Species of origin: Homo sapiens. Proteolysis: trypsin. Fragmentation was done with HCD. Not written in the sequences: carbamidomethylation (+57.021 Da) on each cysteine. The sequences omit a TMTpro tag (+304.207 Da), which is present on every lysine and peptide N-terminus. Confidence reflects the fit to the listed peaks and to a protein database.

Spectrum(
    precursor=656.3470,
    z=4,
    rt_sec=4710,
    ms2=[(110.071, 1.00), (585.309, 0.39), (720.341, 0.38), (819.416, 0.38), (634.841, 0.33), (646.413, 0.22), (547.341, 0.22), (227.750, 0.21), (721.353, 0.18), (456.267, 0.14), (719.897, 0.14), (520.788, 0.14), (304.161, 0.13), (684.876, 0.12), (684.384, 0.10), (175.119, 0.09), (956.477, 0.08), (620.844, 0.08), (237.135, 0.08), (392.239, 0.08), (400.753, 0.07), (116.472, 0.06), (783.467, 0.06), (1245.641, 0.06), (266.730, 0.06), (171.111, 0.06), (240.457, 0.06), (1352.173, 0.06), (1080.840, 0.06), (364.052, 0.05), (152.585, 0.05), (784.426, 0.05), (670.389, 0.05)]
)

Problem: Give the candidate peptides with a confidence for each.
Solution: IEVHQEEVVAEVHVSTVEER
Chance of being right: 99%

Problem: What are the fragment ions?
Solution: 110.07 = H immonium | 152.59 = y2++ | 171.11 = internal-VA | 175.12 = y1 | 237.14 = internal-VH | 304.16 = y2 | 392.24 = b4++ | 456.27 = b5++ | 520.79 = b6++ | 547.34 = b2 | 585.31 = b7++ | 634.84 = b8++ | 646.41 = b3 | 684.38 = b9++ | 719.90 = b10++ | 720.34 = y6 | 783.47 = b4 | 784.43 = b11++ | 819.42 = y7 | 956.48 = y8

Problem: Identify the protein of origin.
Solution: A-kinase anchor protein 12 (AKAP12, Q02952), residues 408 to 427.

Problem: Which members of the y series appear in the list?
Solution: y1, y2, y6, y7 and y8.